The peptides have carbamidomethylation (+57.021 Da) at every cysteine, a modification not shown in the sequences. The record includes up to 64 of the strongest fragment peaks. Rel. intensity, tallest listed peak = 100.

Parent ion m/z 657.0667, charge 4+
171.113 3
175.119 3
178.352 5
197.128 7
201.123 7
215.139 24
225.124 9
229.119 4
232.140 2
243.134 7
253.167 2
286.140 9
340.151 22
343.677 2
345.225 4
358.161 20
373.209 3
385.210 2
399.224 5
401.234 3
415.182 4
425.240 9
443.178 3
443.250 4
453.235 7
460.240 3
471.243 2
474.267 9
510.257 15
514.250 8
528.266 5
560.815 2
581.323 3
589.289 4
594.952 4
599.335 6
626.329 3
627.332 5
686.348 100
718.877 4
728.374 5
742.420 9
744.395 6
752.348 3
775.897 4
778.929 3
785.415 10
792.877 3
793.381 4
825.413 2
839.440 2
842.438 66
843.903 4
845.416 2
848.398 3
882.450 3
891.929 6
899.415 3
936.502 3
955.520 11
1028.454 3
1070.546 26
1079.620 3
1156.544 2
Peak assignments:
| m/z | ion |
|---|---|
| 373.209 | y3+ +PEK |
| 460.240 | y4+ +S |
| 589.289 | y5+ +E |
| 752.348 | y6+ +Y |
| 899.415 | y7+ +F |
| 1028.454 | y8+ +E |
| 792.877 | y13++ |
| 891.929 | y15++ +PT |
| 594.952 | y15+++ |
| 401.234 | b3+ +IRM |
| 201.123 | b3++ |
| 599.335 | b5+ +PT |
| 728.374 | b6+ +E |
| 1156.544 | b10+ |
| 286.140 | y5-H2O++ |
| 253.167 | b2-NH3+ |
| 581.323 | b5-H2O+ |
| 793.381 | y13++ 13C |
First choice: IRMPTEDPTDEALKEFYESPEK
Conf.: 90%
PTMs: none
Formula: C115H177N27O41S
Bond coverage: 12 of 21
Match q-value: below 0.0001
Order not fixed by the main ion series: I1-M3, P4-T5, P8-T9, E11-K14, P20-K22
Apparently also in the isolation window: EIDIGVPDEIGR (2+), giving y1+ 175.119, y2+ 232.140, b2+ 243.134, y3+ 345.225, b3+ 358.161, b4+ 471.243, y4+ 474.267, b5+ 528.266, b6+ 627.332, y6+ 686.348, y7+ 785.415, y8+ 842.438, y9+ 955.520, y10+ 1070.546

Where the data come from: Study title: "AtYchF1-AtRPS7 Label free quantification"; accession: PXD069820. Taxonomy: Arabidopsis thaliana. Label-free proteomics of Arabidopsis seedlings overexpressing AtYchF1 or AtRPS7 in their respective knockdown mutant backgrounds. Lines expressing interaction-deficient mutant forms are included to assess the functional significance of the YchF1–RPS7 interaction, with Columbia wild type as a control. The sample: material: whole seedlings; time: 11 days old. The protease here was trypsin. Run on Orbitrap Fusion Lumos, fragmented with HCD.